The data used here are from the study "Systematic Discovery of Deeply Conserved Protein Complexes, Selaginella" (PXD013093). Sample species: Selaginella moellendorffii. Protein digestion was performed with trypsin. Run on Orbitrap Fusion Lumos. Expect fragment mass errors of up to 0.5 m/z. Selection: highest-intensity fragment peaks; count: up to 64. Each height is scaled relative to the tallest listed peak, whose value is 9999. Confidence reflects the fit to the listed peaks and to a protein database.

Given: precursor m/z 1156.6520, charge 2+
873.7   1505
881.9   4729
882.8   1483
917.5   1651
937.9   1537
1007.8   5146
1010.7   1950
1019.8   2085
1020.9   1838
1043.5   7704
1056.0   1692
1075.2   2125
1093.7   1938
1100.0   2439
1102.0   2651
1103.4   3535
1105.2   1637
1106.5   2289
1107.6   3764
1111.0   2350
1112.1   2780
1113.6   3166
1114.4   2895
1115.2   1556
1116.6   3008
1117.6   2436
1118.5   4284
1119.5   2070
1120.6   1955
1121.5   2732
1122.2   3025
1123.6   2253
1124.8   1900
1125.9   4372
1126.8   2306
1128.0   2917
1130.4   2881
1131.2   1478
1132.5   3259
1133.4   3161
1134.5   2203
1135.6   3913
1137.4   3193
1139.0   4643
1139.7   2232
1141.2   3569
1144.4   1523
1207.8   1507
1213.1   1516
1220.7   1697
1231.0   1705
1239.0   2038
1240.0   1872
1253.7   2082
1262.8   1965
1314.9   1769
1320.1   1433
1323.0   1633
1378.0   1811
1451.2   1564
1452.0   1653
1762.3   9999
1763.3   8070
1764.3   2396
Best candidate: INPLIPVDLVIDHSVQVDVAR
Chance of being right: 90%
Molecular formula: C104H174N28O31
Mass error: -0.2 ppm
Cleavages seen: 5 of 20
Labelled peaks: 873.7 (y8) | 881.9 (y16++) | 1010.7 (y9) | 1043.5 (y19++) | 1125.9 (y10) | 1126.8 (y10 M+1)